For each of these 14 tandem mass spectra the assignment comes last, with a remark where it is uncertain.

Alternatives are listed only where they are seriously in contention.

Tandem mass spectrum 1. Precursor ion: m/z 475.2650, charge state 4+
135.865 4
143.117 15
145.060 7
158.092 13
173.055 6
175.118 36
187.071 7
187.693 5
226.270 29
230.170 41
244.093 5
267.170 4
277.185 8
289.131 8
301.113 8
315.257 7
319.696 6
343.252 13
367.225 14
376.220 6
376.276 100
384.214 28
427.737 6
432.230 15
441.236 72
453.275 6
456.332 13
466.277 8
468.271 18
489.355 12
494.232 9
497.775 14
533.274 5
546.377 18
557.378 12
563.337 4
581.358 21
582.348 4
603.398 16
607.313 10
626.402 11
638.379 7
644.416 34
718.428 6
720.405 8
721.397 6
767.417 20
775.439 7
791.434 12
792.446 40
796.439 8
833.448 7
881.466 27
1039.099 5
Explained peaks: 376.276 y1 +K(+229.16) | 489.355 y2 +L | 546.377 y3 +G | 603.398 y4 +G | 718.428 y5 +N(+0.98) | 833.448 y6 +D | 367.225 b1 +(+229.16)-H | 468.271 b2 +T | 581.358 b3 +L | 638.379 b4 +G | 319.696 b4++ | 767.417 b5 +E | 384.214 b5++ | 881.466 b6 +N | 441.236 b6++ | 497.775 b7++ +I | 563.337 b3-H2O | 432.230 b6-H2O++ | 145.060 internal N(+0.98)G-CO | 173.055 internal N(+0.98)G | 187.071 internal GE | 244.093 internal EN | 301.113 internal GEN | 230.170 whole tag
Candidates:
- (+229.16)-HTLGENIADN(+0.98)GGLK(+229.16) (prob. 90%)
Protein's organism: Homo sapiens
Measured neutral mass: 1897.031 Da
Residues whose order the peaks leave open: none

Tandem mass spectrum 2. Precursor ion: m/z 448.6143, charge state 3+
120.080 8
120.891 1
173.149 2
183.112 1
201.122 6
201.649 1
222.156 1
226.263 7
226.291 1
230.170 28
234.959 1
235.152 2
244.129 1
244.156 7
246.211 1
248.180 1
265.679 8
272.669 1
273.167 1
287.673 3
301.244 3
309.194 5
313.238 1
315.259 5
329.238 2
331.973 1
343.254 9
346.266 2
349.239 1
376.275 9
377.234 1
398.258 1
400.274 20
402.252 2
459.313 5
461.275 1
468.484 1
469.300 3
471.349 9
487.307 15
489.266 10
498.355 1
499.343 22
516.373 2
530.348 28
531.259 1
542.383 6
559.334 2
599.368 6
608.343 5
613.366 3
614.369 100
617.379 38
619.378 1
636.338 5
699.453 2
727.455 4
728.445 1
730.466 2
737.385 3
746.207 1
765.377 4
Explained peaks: 376.275 y1 +K(+229.16) | 459.313 y2 +T(-18.01) | 530.348 y3 +A | 265.679 y3++ | 617.379 y4 +S | 309.194 y4++ | 730.466 y5 +I | 343.254 b1 +(+229.16)-L | 400.274 b2 +G | 499.343 b3 +V | 614.369 b4 +D | 727.455 b5 +I | 599.368 y4-H2O | 315.259 a1 | 471.349 a3 | 183.112 internal IS-H2O | 201.122 internal IS | 230.170 whole tag
Candidates:
- (+229.16)-LGVDISAT(-18.01)K(+229.16) (prob. 90%)
Protein's organism: Homo sapiens
Measured neutral mass: 1342.821 Da
Residues whose order the peaks leave open: none

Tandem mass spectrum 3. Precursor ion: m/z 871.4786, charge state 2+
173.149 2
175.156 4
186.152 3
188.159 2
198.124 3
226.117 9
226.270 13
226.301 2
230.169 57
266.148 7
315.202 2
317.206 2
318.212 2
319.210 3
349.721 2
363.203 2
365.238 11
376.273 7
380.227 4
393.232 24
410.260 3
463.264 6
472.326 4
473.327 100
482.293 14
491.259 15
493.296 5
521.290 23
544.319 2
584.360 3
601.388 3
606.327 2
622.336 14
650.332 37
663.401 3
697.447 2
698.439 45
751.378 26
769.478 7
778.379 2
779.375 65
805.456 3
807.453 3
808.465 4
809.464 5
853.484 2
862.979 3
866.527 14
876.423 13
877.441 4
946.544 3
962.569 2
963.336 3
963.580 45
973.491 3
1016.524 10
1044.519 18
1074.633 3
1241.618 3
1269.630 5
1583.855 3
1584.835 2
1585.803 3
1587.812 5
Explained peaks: no ion series assigned
Candidates: unidentified
Measured neutral mass: 1740.943 Da

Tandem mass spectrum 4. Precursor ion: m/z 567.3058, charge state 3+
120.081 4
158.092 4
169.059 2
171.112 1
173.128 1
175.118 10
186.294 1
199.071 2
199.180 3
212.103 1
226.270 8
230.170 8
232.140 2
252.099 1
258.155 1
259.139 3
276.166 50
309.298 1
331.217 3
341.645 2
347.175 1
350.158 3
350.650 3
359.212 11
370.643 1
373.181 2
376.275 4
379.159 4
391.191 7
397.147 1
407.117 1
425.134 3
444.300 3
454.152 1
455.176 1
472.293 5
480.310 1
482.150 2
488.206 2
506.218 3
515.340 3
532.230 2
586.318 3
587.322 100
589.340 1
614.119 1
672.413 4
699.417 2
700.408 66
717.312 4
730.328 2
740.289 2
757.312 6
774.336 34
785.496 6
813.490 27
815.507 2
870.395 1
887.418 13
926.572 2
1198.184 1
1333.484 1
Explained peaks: 175.118 y1 +R | 276.166 y2 +T | 391.191 y3 +D | 506.218 y4 +D | 717.312 y6 +QT(-18.01) | 774.336 y7 +G | 887.418 y8 +L | 359.212 b1 +(+229.16)-E | 472.293 b2 +I | 587.322 b3 +D | 700.408 b4 +L | 813.490 b5 +L | 926.572 b6 +L | 158.092 y1-NH3 | 258.155 y2-H2O | 259.139 y2-NH3 | 373.181 y3-H2O | 488.206 y4-H2O | 350.158 y6-H2O++ | 350.650 y6-NH3++ | 757.312 y7-NH3 | 379.159 y7-NH3++ | 870.395 y8-NH3 | 331.217 a1 | 444.300 a2 | 672.413 a4 | 785.496 a5 | 171.112 internal LG | 199.071 internal T(-18.01)D | 212.103 internal QT(-18.01) | 230.170 whole tag
Candidates:
- (+229.16)-EIDLLLGQT(-18.01)DDTR (prob. 80%)
- (+229.16)-EIDLLLGQTD(-18.01)DTR (prob. 5%)
The site of the modification is ambiguous.
Protein's organism: Homo sapiens
Measured neutral mass: 1698.896 Da

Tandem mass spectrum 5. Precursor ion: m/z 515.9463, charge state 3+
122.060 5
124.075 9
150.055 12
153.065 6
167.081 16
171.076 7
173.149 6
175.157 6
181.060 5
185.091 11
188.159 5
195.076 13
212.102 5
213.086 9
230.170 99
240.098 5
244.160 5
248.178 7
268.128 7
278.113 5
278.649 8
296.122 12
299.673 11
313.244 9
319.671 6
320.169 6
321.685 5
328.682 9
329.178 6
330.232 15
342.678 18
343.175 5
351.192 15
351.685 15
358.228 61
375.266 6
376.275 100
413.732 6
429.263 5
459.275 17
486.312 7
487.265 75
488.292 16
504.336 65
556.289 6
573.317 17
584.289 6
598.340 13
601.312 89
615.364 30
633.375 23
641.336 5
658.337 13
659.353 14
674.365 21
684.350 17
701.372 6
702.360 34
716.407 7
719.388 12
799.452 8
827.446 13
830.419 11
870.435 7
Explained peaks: 376.275 y1 +K(+229.16) | 504.336 y2 +Q | 633.375 y3 +E | 716.407 y4 +T(-18.01) | 358.228 b1 +(+229.16)-Q | 487.265 b2 +E | 601.312 b3 +N | 702.360 b4 +T | 830.419 b5 +Q | 615.364 y3-H2O | 827.446 y5-NH3 | 413.732 y5-H2O++ | 584.289 b3-NH3 | 684.350 b4-H2O | 330.232 a1 | 459.275 a2 | 573.317 a3 | 674.365 a4 | 185.091 internal T(-18.01)E-CO | 195.076 internal T(-18.01)E-H2O | 212.102 internal QT(-18.01) | 213.086 internal T(-18.01)E | 230.170 whole tag
Candidates:
- (+229.16)-QENTQT(-18.01)EQK(+229.16) (prob. 85%)
- (+229.16)-QENTQTE(-18.01)QK(+229.16) (prob. 5%)
The site of the modification is ambiguous.
Protein's organism: Homo sapiens
Measured neutral mass: 1544.817 Da
Residues whose order the peaks leave open: none

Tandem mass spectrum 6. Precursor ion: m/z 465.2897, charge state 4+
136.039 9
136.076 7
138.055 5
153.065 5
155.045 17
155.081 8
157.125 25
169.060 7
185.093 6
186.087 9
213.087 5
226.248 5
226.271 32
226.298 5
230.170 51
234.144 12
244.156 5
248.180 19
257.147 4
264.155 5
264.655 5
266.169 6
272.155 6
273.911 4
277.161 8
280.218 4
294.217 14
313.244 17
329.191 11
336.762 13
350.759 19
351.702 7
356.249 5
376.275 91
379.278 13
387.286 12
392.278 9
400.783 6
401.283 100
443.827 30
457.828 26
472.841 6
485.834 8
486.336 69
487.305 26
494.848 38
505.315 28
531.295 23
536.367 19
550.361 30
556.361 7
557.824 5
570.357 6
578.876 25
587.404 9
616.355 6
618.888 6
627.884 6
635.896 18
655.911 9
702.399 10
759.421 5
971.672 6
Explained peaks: 376.275 y1 +K(+229.16) | 505.315 y2 +E | 702.399 y4 +NT(-18.01) | 351.702 y4++ | 759.421 y5 +G | 294.217 b1++ +(+229.16)-K(+229.16) | 350.759 b2++ +I | 401.283 b3++ +T | 457.828 b4++ +I | 971.672 b5 +G | 486.336 b5++ | 550.361 b6++ +Q | 578.876 b7++ +G | 635.896 b8++ +N | 487.305 y2-H2O | 244.156 y2-H2O++ | 392.278 b3-H2O++ | 570.357 b7-NH3++ | 185.093 internal T(-18.01)E-CO | 186.087 internal GQ | 213.087 internal T(-18.01)E | 230.170 whole tag
Candidates:
- (+229.16)-K(+229.16)ITIGQGNT(-18.01)EK(+229.16) (prob. 85%)
Protein's organism: Homo sapiens
Measured neutral mass: 1857.130 Da
Residues whose order the peaks leave open: none

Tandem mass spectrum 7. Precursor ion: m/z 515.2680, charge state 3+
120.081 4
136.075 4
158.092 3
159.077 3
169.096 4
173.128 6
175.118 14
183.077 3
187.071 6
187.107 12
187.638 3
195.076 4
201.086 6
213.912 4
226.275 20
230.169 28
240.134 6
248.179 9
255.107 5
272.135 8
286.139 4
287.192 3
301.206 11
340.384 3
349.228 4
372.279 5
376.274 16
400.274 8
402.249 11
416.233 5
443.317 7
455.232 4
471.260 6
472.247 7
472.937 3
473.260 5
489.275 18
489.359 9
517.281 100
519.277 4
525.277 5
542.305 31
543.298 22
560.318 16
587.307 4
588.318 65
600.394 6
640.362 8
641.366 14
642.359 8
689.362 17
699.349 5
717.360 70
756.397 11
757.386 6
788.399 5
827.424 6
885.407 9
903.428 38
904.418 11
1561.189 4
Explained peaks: no ion series assigned
Candidates: no reliable match
Measured neutral mass: 1542.782 Da

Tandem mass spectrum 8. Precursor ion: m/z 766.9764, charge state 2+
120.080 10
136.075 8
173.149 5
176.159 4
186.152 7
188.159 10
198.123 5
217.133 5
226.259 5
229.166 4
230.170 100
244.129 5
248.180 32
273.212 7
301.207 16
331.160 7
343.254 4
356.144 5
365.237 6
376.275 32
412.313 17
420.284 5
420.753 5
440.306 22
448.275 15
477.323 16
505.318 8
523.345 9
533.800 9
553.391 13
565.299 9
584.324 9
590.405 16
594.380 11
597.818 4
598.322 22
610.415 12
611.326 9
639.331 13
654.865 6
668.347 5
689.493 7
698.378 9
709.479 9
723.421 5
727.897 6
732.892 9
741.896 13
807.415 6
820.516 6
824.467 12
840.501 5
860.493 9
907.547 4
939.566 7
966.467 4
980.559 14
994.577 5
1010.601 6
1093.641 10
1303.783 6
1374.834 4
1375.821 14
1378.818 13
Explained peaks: 376.275 y1 +K(+229.16) | 523.345 y2 +F | 594.380 y3 +A | 723.421 y4 +E | 824.467 y5 +T | 980.559 y7 +GV | 1093.641 y8 +L | 440.306 b2 +(+229.16)-PI | 553.391 b3 +L | 610.415 b4 +G | 709.479 b5 +V | 939.566 b7 +TE | 1010.601 b8 +A | 412.313 a2 | 120.080 Imm-F | 230.170 whole tag
Candidates:
- (+229.16)-PILGVTEAFK(+229.16) (prob. 99%)
Protein's organism: Homo sapiens
Measured neutral mass: 1531.938 Da
Residues whose order the peaks leave open: P1-I2

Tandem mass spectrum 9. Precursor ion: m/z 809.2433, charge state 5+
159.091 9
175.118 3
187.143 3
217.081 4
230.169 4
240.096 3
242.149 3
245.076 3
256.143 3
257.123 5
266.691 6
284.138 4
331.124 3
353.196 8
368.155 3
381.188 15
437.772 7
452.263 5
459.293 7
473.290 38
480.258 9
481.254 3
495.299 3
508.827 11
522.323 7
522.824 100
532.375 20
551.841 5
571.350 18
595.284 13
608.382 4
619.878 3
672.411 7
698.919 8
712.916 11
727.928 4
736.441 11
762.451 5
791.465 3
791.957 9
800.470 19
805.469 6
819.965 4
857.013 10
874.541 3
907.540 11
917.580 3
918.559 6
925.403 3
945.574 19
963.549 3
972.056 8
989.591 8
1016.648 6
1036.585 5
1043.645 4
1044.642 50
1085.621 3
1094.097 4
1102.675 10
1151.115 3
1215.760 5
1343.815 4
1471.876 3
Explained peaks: 175.118 y1 +R | 532.375 y2 +K(+229.16) | 266.691 y2++ | 805.469 y5 +SAD | 918.559 y6 +L | 989.591 y7 +A | 495.299 y7++ | 1102.675 y8 +L | 551.841 y8++ | 1215.760 y9 +I | 608.382 y9++ | 1343.815 y10 +Q | 672.411 y10++ | 1471.876 y11 +Q | 736.441 y11++ | 800.470 y12++ +Q | 857.013 y13++ +I | 907.540 y14++ +T | 972.056 y15++ +E | 1036.585 y16++ +E | 1094.097 y17++ +D | 1151.115 y18++ +N | 874.541 b4 | 437.772 b4++ | 945.574 b5 +A | 473.290 b5++ | 1044.642 b6 +V | 522.824 b6++ | 571.350 b7++ +P | 619.878 b8++ +P | 712.916 b9++ +W | 762.451 b10++ +V | 819.965 b11++ +D | 727.928 y11-NH3++ | 791.465 y12-H2O++ | 791.957 y12-NH3++ | 963.549 y15-NH3++ | 917.580 a5 | 1016.648 a6 | 217.081 internal SE | 242.149 internal IQ | 245.076 internal DE | 256.143 internal PW-CO | 257.123 internal QQ | 284.138 internal PW | 331.124 internal DTN | 381.188 internal PPW | 480.258 internal VPPW | 595.284 internal PPWVD | 159.091 Imm-W | 230.169 whole tag
Candidates:
- (+229.16)-K(+229.16)SEAAVPPWVDTNDEETIQQQILALSADK(+229.16)R picked at isotope +2 (prob. 95%)
Protein's organism: Homo sapiens
Measured neutral mass: 4041.180 Da (M+2 peak)
Residues whose order the peaks leave open: K1-A4, S26-D28

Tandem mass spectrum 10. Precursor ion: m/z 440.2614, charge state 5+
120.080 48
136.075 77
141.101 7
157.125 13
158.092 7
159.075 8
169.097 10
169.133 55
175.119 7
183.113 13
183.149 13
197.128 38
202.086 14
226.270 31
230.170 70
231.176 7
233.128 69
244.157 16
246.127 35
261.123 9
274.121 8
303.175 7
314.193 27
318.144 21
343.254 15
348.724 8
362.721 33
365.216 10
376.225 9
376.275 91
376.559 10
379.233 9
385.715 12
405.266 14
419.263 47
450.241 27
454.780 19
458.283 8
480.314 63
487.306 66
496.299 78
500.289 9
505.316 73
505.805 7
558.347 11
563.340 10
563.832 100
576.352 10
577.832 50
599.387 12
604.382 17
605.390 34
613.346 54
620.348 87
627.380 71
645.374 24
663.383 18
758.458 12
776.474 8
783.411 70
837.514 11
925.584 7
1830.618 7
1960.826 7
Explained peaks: 376.275 y1 +K(+229.16) | 505.316 y2 +E | 576.352 y3 +A | 663.383 y4 +S | 776.474 y5 +I | 645.374 y10++ | 343.254 b1 +(+229.16)-I | 480.314 b2 +H | 627.380 b3 +F | 314.193 b3++ | 362.721 b4++ +P | 837.514 b5 +L | 419.263 b5++ | 454.780 b6++ +A | 496.299 b7++ +T(-18.01) | 577.832 b8++ +Y | 613.346 b9++ +A | 487.306 y2-H2O | 244.157 y2-H2O++ | 558.347 y3-H2O | 758.458 y5-H2O | 599.387 a3 | 141.101 internal AP-CO | 159.075 internal SA | 169.097 internal AP | 169.133 internal PV-CO | 197.128 internal PV | 318.144 internal AT(-18.01)Y | 365.216 internal PLAT(-18.01) | 120.080 Imm-F | 136.075 Imm-Y | 230.170 whole tag
Candidates:
- (+229.16)-IHFPLAT(-18.01)YAPVISAEK(+229.16) (prob. 90%)
Measured neutral mass: 2196.271 Da
Residues whose order the peaks leave open: P10-V11

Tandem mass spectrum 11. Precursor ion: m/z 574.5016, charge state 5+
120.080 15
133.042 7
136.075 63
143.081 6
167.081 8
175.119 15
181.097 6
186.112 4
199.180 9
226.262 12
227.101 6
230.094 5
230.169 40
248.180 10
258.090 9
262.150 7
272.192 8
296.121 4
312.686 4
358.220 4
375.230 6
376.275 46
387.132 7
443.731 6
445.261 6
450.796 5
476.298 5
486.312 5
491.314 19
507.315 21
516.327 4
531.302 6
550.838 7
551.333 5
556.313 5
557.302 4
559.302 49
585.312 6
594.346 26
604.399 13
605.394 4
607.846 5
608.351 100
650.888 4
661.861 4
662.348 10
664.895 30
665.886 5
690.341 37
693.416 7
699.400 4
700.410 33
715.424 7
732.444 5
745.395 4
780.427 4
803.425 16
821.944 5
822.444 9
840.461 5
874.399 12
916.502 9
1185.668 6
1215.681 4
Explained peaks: 376.275 y1 +K(+229.16) | 507.315 y2 +M | 594.346 y3 +S | 693.416 y4 +V | 822.444 y5 +E | 445.261 b3 +(+229.16)-AGS | 559.302 b4 +N | 690.341 b5 +M | 803.425 b6 +L | 916.502 b7 +L | 1185.668 b10 +IGV | 780.427 b14++ | 821.944 b15-H2O++ | 662.348 a5 | 387.132 internal PC(+57.02)E | 133.042 Imm-C(cam) | 230.169 whole tag
Candidates:
- (+229.16)-AGSNMLLIGVHGPT(-18.01)TPC(+57.02)EEVSMK(+229.16) (prob. 65%)
- (+229.16)-AGSNMLLIGVHGPTT(-18.01)PC(+57.02)EEVSMK(+229.16) (prob. 10%)
The site of the modification is ambiguous.
Measured neutral mass: 2867.472 Da

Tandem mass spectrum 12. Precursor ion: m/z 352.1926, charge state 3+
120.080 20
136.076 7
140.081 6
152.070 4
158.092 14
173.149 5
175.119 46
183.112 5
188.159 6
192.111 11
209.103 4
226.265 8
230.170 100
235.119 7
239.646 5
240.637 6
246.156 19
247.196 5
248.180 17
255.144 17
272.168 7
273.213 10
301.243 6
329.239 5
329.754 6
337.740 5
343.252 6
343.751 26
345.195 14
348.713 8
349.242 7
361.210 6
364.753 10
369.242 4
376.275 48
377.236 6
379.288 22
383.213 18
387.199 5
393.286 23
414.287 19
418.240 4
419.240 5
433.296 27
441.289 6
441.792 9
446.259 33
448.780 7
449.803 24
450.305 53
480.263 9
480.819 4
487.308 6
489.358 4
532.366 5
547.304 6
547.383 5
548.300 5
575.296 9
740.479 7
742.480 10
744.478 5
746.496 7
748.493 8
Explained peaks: 175.119 y1 +R | 246.156 y2 +A | 383.213 y3 +H | 192.111 y3++ | 480.263 y4 +P | 240.637 y4++ | 377.236 b1 +(+229.16)-F | 446.259 b2 +S(-18.01) | 575.296 b3 +E | 158.092 y1-NH3 | 349.242 a1 | 547.304 a3 | 120.080 Imm-F | 230.170 whole tag
Candidates:
- (+229.16)-FS(-18.01)EPHAR (prob. 70%)
- (+229.16)-FSE(-18.01)PHAR (prob. 15%)
The site of the modification is ambiguous.
Measured neutral mass: 1053.556 Da

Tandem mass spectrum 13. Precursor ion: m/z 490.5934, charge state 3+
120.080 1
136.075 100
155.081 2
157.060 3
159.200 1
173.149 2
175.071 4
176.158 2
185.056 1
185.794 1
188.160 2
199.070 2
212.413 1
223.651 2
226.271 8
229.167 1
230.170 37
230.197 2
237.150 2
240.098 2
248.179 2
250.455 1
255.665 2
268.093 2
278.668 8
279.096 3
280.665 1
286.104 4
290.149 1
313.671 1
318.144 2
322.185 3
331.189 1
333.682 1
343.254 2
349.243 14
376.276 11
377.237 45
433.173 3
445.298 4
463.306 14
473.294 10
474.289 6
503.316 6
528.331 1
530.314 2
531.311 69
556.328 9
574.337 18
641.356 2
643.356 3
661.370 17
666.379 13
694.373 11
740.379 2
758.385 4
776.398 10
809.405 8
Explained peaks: 376.276 y1 +K(+229.16) | 463.306 y2 +S | 574.337 y3 +E(-18.01) | 661.370 y4 +S | 331.189 y4++ | 776.398 y5 +D | 377.237 b1 +(+229.16)-F | 474.289 b2 +P | 531.311 b3 +G | 694.373 b4 +Y | 809.405 b5 +D | 445.298 y2-H2O | 556.328 y3-H2O | 278.668 y3-H2O++ | 643.356 y4-H2O | 322.185 y4-H2O++ | 758.385 y5-H2O | 349.243 a1 | 503.316 a3 | 666.379 a4 | 155.081 internal PG | 199.070 internal SE(-18.01) | 268.093 internal SE(-18.01)S-H2O | 279.096 internal YD | 286.104 internal SE(-18.01)S | 318.144 internal PGY | 433.173 internal PGYD | 120.080 Imm-F | 136.075 Imm-Y | 230.170 whole tag
Candidates:
- (+229.16)-FPGYDSE(-18.01)SK(+229.16) (prob. 80%)
- (+229.16)-FPGYDSES(-18.01)K(+229.16) (prob. 5%)
The site of the modification is ambiguous.
Protein's organism: Homo sapiens
Measured neutral mass: 1468.758 Da

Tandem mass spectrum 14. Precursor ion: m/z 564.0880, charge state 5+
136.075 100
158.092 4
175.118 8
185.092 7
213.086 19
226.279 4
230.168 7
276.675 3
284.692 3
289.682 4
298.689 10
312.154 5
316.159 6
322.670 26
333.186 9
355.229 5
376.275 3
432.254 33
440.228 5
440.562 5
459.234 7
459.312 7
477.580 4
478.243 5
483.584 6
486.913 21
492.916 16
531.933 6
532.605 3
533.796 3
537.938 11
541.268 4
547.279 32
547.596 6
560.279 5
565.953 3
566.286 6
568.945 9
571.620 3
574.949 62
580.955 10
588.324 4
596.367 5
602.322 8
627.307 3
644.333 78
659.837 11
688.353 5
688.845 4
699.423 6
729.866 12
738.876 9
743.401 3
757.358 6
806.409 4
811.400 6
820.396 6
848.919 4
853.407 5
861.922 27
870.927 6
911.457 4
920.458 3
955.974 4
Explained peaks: 175.118 y1 +R | 333.186 y3 +TG | 432.254 y4 +V | 547.279 y5 +D | 644.333 y6 +P | 322.670 y6++ | 743.401 y7 +V | 459.312 b2 +(+229.16)-KT | 596.367 b3 +H | 298.689 b3++ | 355.229 b4++ +I | 533.796 b7++ +QDN | 602.322 b8++ +H | 659.837 b9++ +D | 440.228 b9+++ | 688.353 b10++ +G | 459.234 b10+++ | 738.876 b11++ +T | 492.916 b11+++ | 820.396 b12++ +Y | 870.927 b13++ +T | 580.955 b13+++ | 920.458 b14++ +V | 955.974 b15++ +A | 158.092 y1-NH3 | 316.159 y3-NH3 | 627.307 y6-NH3 | 289.682 b3-H2O++ | 729.866 b11-H2O++ | 811.400 b12-H2O++ | 861.922 b13-H2O++ | 911.457 b14-H2O++ | 185.092 internal PD-CO | 213.086 internal PD | 312.154 internal VPD | 136.075 Imm-Y | 230.168 whole tag | 440.562 b9+++ 13C
Candidates:
- (+229.16)-KTHIQDNHDGTYTVAYVPDVTGR (prob. 90%)
- K(+229.16)THIQDNHDGTYTVAYVPDVTGR (prob. 10%)
The site of the modification is ambiguous.
Protein's organism: Homo sapiens
Measured neutral mass: 2815.404 Da
Residues whose order the peaks leave open: K1-T2, Q5-N7, T21-G22

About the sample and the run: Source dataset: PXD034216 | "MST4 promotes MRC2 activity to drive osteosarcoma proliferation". The sample was obtained from Homo sapiens. Enzyme: trypsin. Tandem mass spectra were obtained on Orbitrap Fusion by means of HCD fragmentation.